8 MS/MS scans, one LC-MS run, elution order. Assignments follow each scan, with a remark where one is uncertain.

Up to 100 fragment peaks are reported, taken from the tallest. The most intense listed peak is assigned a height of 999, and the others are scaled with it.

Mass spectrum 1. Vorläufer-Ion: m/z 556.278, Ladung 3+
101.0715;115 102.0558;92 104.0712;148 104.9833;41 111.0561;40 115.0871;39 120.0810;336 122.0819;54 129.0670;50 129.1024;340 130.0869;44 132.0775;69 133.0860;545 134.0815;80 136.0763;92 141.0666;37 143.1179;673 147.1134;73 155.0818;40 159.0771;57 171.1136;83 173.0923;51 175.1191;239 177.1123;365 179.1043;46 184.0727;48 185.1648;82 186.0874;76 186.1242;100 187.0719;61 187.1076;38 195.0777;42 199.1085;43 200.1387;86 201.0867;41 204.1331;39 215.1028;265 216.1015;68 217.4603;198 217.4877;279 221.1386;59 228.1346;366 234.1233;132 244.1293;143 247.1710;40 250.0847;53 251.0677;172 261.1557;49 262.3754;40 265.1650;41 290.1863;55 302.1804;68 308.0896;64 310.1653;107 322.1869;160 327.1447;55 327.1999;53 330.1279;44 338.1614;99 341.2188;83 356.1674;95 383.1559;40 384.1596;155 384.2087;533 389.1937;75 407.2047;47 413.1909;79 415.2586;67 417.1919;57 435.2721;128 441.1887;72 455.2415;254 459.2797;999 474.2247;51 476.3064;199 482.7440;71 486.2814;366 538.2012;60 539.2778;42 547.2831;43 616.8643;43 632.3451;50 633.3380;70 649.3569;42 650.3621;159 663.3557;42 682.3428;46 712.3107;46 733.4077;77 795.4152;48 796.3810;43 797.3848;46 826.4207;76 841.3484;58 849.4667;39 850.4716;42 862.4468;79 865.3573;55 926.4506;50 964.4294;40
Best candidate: [Carbamidomethyl]-LGIGQSQEM[Oxidation]NTLFR [70%]; anything else [30%]
Annotated peaks:
101.0715 immonium Q
102.0558 immonium E
120.0810 immonium F
143.1179 a1+
171.1136 b1+
175.1191 y1+
200.1387 a2+
228.1346 b2+
322.1869 y2+
341.2188 b3+
435.2721 y3+
633.3380 y5-NH3+
650.3621 y5+
862.4468 y7-CH4SO+

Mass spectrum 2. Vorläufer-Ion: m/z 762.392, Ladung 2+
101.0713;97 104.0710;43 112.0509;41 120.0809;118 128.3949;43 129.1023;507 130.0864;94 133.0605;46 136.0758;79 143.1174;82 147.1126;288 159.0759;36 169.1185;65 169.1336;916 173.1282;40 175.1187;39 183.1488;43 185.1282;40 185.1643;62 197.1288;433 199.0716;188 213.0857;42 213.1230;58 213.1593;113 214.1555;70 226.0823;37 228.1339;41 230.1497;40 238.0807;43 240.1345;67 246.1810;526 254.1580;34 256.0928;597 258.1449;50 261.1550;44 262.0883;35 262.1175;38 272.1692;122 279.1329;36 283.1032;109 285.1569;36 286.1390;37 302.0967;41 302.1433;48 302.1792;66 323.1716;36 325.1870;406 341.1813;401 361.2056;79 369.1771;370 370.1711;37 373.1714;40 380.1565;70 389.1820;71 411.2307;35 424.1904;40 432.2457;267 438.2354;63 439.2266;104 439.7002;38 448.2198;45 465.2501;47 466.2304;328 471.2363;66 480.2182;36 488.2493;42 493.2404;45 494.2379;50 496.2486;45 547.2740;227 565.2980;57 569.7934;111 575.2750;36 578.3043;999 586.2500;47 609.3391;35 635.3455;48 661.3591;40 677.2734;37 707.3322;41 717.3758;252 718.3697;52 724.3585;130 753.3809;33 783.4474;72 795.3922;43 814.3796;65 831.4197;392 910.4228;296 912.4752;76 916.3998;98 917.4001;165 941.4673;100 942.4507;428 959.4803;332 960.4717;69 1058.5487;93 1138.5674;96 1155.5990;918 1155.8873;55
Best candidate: TN[Ammonia-loss]GLPVQNGIDADVK [75%]; anything else [25%]
Annotated peaks:
101.0713 immonium Q
129.1023 y1-H2O+
130.0864 y1-NH3+
147.1126 y1+
169.1336 internal PV-CO
197.1288 internal PV
199.0716 b2+
228.1339 internal VQ
238.0807 b3-H2O+
246.1810 y2+
256.0928 b3+
285.1569 internal NGI
286.1390 internal GID
302.0967 internal DAD
325.1870 internal PVQ
341.1813 a4+
361.2056 y3+
369.1771 b4+
432.2457 y4+
438.2354 a5+
439.2266 internal PVQN
448.2198 b5-H2O+
466.2304 b5+
471.2363 y9-H2O++
496.2486 internal PVQNG
547.2740 y5+
565.2980 b6+
569.7934 y11-NH3++
578.3043 y11++
609.3391 internal PVQNGI
717.3758 y7+
753.3809 p-H2O++
831.4197 y8+
941.4673 y9-H2O+
942.4507 y9-NH3+
959.4803 y9+
960.4717 b10-NH3+
1058.5487 y10+
1138.5674 y11-NH3+
1155.5990 y11+

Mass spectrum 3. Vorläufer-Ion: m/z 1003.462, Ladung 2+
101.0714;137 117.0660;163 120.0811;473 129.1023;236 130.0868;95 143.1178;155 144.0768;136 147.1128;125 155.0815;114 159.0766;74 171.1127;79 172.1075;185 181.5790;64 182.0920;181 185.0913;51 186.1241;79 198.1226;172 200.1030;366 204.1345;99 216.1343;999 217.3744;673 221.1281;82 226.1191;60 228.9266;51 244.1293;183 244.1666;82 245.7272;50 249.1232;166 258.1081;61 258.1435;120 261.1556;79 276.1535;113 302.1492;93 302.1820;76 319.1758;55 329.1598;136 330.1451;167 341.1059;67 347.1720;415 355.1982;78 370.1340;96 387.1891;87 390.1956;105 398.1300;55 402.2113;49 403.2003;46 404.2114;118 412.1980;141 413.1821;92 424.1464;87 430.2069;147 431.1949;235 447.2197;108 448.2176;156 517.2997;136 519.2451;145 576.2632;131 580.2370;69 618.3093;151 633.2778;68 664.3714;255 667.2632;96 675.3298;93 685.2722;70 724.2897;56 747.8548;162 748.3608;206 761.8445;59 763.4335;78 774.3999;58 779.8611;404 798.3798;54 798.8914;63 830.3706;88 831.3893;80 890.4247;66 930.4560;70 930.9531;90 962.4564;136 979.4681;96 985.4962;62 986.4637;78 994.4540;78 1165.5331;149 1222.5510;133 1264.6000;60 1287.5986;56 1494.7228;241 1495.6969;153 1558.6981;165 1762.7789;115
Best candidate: QAFTPSSTM[Dioxidation]MEVFLQEK [50%]; QAFTPSSTMM[Dioxidation]EVFLQEK [40%]
The fragments leave the site open.
Annotated peaks under the best match:
101.0714 a1+
120.0811 immonium F
129.1023 y1-H2O+
130.0868 y1-NH3+
147.1128 y1+
172.1075 a2+
182.0920 b2-H2O+
200.1030 b2+
258.1435 y2-H2O+
276.1535 y2+
319.1758 a3+
329.1598 b3-H2O+
330.1451 b3-NH3+
347.1720 b3+
387.1891 y3-NH3+
404.2114 y3+
430.2069 b4-H2O+
431.1949 b4-NH3+
448.2176 b4+
517.2997 y4+
664.3714 y5+
763.4335 y6+
779.8611 y13++
830.3706 y14++
994.4540 p-H2O++
1287.5986 y10+
1558.6981 y13+

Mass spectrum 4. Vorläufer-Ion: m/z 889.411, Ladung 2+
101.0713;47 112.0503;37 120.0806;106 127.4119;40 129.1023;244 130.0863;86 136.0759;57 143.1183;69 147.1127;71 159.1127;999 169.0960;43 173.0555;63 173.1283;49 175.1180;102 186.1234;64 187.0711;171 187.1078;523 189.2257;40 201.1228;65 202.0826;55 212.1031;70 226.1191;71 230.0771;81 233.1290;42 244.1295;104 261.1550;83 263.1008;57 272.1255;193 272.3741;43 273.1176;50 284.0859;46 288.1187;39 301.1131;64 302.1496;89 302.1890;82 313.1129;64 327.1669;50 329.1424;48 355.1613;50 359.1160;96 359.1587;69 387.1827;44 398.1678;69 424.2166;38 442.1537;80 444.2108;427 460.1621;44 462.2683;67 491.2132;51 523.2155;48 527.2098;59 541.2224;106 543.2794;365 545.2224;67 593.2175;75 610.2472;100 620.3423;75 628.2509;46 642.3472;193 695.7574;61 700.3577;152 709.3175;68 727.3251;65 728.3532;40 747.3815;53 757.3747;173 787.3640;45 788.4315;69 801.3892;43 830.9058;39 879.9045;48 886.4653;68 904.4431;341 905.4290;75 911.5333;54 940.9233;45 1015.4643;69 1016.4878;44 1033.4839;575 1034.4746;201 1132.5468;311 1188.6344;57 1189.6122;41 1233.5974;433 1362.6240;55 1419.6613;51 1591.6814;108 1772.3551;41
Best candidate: SVGDGETVEFDVVEGE[Dehydrated]K [45%]; SVGDGETVEFDVVE[Dehydrated]GEK [40%]
The fragments leave the site open.
Annotated peaks under the best match:
120.0806 immonium F
129.1023 y1-H2O+
130.0863 y1-NH3+
147.1127 y1+
159.1127 a2+
169.0960 b2-H2O+
173.0555 internal GD
173.1283 internal TV-CO
187.0711 internal GE
187.1078 b2+
201.1228 internal TV
226.1191 b3-H2O+
230.0771 internal GDG
244.1295 b3+
263.1008 internal FD
272.1255 internal VGD
288.1187 internal GET
359.1587 b4+
398.1678 b5-H2O+
444.2108 y4+
491.2132 internal VEFD
527.2098 b6-H2O+
543.2794 y5+
545.2224 b6+
628.2509 b7-H2O+
642.3472 y6+
727.3251 b8-H2O+
757.3747 y7+
787.3640 y15-H2O++
904.4431 y8+
1015.4643 y9-H2O+
1033.4839 y9+
1132.5468 y10+
1233.5974 y11+
1362.6240 y12+
1419.6613 y13+

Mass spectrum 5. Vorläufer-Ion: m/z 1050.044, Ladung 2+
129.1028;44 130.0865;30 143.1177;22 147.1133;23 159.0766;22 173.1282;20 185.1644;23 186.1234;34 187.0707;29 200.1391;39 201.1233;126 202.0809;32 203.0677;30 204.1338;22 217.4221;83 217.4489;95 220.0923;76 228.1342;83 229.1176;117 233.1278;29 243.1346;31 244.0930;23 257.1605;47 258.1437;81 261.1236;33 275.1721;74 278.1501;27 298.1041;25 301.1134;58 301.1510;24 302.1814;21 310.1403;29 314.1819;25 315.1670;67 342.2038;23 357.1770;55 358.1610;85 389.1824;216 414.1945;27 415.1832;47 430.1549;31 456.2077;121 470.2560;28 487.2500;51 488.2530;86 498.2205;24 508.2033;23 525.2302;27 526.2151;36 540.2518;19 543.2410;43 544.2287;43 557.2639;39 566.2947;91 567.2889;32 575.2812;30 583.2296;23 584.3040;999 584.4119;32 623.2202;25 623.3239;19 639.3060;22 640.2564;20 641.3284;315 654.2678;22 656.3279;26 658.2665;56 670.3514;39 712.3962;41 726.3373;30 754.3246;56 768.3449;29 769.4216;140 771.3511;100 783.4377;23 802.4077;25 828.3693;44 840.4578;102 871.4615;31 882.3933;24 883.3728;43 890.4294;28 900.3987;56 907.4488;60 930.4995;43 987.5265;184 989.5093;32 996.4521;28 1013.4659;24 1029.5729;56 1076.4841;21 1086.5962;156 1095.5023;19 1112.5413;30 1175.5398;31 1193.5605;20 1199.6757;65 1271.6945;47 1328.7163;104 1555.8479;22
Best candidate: DLEGENIEIVFAK[Carbamidomethyl]PPDQK [40%]; anything else [60%]
Annotated peaks:
129.1028 y1-H2O+
130.0865 y1-NH3+
147.1133 y1+
159.0766 internal EG-CO
187.0707 internal EG
200.1391 internal NI-CO
201.1233 a2+
228.1342 internal NI
229.1176 b2+
243.1346 internal LE
244.0930 internal EN
257.1605 y2-H2O+
258.1437 y2-NH3+
275.1721 y2+
301.1134 internal GEN
310.1403 internal PPD
342.2038 internal EIV
357.1770 internal ENI
358.1610 b3+
415.1832 b4+
430.1549 internal EGEN
487.2500 y4+
526.2151 b5-H2O+
544.2287 b5+
566.2947 y5-H2O+
584.3040 y5+
640.2564 b6-H2O+
658.2665 b6+
712.3962 y12-H2O++
754.3246 b7-NH3+
769.4216 y6+
771.3511 b7+
840.4578 y7+
871.4615 y15++
882.3933 b8-H2O+
883.3728 b8-NH3+
900.3987 b8+
987.5265 y8+
996.4521 b9-NH3+
1013.4659 b9+
1086.5962 y9+
1112.5413 b10+
1199.6757 y10+
1328.7163 y11+
1555.8479 y13+

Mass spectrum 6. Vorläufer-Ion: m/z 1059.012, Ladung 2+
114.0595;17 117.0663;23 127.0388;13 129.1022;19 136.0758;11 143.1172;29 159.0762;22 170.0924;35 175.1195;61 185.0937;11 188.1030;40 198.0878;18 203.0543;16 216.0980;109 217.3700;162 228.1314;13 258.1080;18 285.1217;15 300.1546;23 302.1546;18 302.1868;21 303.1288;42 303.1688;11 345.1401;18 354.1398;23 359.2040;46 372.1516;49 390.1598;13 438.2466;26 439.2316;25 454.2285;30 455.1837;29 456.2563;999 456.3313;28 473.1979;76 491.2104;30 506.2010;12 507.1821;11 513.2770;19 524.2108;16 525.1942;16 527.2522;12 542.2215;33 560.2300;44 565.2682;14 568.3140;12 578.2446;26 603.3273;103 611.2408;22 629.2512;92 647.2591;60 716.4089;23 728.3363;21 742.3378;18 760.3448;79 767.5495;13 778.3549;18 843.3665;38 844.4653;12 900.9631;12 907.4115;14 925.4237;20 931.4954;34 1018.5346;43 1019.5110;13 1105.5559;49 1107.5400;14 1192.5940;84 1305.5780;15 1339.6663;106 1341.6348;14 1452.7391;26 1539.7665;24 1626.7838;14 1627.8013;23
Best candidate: [Carbamidomethyl]-SASSTSSLFSSSSQLFPPSR [70%]; anything else [30%]
Annotated peaks:
117.0663 a1+
159.0762 internal AS
175.1195 y1+
185.0937 internal PS
188.1030 a2+
198.0878 b2-H2O+
216.0980 b2+
285.1217 b3-H2O+
303.1288 b3+
359.2040 y3+
372.1516 b4-H2O+
390.1598 b4+
438.2466 y4-H2O+
439.2316 y4-NH3+
456.2563 y4+
473.1979 b5-H2O+
491.2104 b5+
560.2300 b6-H2O+
578.2446 b6+
603.3273 y5+
647.2591 b7-H2O+
716.4089 y6+
760.3448 b8-H2O+
778.3549 b8+
844.4653 y7+
907.4115 b9-H2O+
925.4237 b9+
931.4954 y8+
1018.5346 y9+
1105.5559 y10+
1192.5940 y11+
1339.6663 y12+
1452.7391 y13+
1539.7665 y14+
1626.7838 y15+

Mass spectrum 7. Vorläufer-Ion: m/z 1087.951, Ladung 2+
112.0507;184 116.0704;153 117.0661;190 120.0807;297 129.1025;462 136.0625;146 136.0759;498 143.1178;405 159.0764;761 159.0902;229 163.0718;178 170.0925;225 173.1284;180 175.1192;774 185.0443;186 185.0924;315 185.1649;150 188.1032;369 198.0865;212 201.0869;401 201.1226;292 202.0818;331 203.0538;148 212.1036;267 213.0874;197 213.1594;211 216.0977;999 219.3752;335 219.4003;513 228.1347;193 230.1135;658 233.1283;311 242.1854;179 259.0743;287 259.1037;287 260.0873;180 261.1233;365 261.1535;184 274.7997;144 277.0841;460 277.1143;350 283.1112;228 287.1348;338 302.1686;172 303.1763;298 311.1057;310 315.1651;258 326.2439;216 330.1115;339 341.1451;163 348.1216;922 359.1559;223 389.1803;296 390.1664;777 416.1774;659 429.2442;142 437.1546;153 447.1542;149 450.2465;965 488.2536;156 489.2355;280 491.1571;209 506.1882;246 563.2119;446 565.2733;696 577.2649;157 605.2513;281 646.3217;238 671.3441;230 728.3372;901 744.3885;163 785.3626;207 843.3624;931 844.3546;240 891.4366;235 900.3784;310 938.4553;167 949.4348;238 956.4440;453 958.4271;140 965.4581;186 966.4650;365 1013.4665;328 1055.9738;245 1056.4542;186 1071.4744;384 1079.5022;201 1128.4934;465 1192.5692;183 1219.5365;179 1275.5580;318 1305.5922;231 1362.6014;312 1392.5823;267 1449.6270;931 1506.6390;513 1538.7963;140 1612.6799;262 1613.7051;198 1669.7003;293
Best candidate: SAAEM[Oxidation]YGSSFD[Carbamidomethyl]LDYDFQR [65%]; SAAEM[Oxidation]YGSSFDLD[Carbamidomethyl]YDFQR [5%]; anything else [30%]
The fragments leave the site open.
Annotated peaks under the best match:
120.0807 immonium F
136.0759 immonium Y
159.0764 b2+
175.1192 y1+
212.1036 b3-H2O+
230.1135 b3+
303.1763 y2+
330.1115 internal AEM[Oxidation]-H2O
341.1451 b4-H2O+
348.1216 internal AEM[Oxidation]
359.1559 b4+
450.2465 y3+
506.1882 b5+
565.2733 y4+
728.3372 y5+
843.3624 y6+
956.4440 y7+
1128.4934 y8+
1275.5580 y9+
1362.6014 y10+
1449.6270 y11+
1506.6390 y12+
1669.7003 y13+

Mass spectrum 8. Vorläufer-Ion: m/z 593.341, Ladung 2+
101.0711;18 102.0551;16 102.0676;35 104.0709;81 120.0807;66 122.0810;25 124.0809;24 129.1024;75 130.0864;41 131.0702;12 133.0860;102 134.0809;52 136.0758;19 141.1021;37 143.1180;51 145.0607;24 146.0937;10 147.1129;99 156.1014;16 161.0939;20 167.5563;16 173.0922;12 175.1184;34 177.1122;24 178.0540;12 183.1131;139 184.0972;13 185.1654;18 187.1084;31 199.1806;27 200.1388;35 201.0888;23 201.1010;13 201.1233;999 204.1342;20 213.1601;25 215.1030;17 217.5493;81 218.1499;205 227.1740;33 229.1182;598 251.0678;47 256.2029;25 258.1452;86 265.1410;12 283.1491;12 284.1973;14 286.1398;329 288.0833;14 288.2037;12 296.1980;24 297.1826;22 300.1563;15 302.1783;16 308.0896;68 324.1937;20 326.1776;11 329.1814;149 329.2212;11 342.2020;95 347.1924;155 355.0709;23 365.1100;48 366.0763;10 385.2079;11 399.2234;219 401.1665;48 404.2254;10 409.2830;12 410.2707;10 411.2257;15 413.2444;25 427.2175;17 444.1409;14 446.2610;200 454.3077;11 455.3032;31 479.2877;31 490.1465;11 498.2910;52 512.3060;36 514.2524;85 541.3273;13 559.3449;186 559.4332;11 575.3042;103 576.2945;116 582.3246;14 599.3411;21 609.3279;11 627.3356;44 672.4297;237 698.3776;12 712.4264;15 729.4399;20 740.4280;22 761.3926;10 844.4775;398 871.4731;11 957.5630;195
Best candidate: DLLD[Carbamidomethyl]LLVEAK [90%]
Matched intensity: 71%
Backbone bonds with an ion: 8 of 9
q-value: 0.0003
Annotated peaks:
102.0551 immonium E
129.1024 y1-H2O+
130.0864 y1-NH3+
147.1129 y1+
173.0922 internal EA-CO
185.1654 internal LV-CO
199.1806 internal LL-CO
200.1388 y2-H2O+
201.0888 internal EA
201.1233 a2+
213.1601 internal LV
218.1499 y2+
227.1740 internal LL
229.1182 b2+
258.1452 internal LD[Carbamidomethyl]-CO
286.1398 internal LD[Carbamidomethyl]
300.1563 internal VEA
324.1937 b3-H2O+
329.1814 y3-H2O+
342.2020 b3+
347.1924 y3+
399.2234 internal LLD[Carbamidomethyl]
446.2610 y4+
479.2877 y8++
498.2910 internal D[Carbamidomethyl]LLV
512.3060 internal LLD[Carbamidomethyl]L
514.2524 b4+
559.3449 y5+
599.3411 a5+
609.3279 b5-H2O+
627.3356 b5+
672.4297 y6+
844.4775 y7+
957.5630 y8+

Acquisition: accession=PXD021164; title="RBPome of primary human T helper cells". The sample material stems from Homo sapiens. The sample: material: CD4+ T helper cells (TH0 culture); treatment: UV crosslinking; extract: oligo-dT RNA interactome capture eluate, RNase treated. Proteins were subjected to digestion with trypsin. Fragmentation by HCD; spectra measured on Q Exactive HF.